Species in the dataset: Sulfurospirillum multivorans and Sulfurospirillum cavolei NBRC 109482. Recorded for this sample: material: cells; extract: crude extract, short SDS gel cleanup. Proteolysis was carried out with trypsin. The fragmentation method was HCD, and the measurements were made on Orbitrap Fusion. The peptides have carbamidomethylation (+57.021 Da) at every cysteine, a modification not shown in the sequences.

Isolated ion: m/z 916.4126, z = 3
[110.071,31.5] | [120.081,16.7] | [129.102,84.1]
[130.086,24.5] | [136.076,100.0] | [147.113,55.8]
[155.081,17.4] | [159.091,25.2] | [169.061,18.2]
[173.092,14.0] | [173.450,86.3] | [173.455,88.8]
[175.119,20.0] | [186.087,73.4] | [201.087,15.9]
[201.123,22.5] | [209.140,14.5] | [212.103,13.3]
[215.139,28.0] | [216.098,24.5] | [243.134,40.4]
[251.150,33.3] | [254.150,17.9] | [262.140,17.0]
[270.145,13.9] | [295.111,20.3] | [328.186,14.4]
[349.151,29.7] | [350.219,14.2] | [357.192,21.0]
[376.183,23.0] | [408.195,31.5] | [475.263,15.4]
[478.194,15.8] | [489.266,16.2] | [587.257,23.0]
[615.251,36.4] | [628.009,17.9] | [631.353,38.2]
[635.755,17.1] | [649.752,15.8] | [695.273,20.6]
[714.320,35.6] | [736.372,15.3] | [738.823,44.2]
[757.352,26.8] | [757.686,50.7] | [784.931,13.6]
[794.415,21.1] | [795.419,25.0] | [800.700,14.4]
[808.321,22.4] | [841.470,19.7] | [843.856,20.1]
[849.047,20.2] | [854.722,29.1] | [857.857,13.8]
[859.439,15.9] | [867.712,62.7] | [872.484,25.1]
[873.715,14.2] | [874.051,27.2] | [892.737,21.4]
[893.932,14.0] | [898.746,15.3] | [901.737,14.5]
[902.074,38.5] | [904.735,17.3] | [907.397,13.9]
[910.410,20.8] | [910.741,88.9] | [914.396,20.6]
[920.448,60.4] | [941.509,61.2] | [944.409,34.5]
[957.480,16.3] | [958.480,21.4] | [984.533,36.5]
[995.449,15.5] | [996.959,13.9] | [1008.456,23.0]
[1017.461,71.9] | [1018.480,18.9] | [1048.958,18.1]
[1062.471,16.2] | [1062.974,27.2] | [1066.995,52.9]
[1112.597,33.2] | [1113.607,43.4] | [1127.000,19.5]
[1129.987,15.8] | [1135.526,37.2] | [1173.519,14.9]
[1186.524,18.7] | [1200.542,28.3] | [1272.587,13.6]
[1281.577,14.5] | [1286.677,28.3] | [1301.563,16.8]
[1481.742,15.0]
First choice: ANYEHVTTENTYPGVLPNGYLNDK with a calcium ion in place of two protons (+37.947 Da); the site is not settled (very likely)
Organism: Sulfurospirillum multivorans | Observed mass: 2746.216 Da
Fragment ions: imm Y (136.076) | prec-NH3^3+ (910.741) | y1-H2O (129.102) | b2 (186.087) | y18^2+ (1017.461) | y8 (920.448) | y1 (147.113) | y19^2+ (1066.995) | y20^2+ (1135.526) | b5 (615.251) | b6 (714.320) | imm H (110.071) | b3 (349.151) | y22^3+ (854.722) | y12 (1286.677) | y1-NH3 (130.086) | y3 (376.183) | y18-H2O^2+ (1008.456) | a5 (587.257) | b14^2+ (808.321) | y23^3+ (892.737) | prec-H2O^3+ (910.410) | b16^2+ (914.396) | b21^2+ (1186.524) | b2-NH3 (169.061) | int PGV (254.150) | y2 (262.140) | y4 (489.266) | b20^2+ (1129.987) | b11^2+ (649.752) | b4 (478.194) | y22^2+ (1281.577) | b15^2+ (857.857)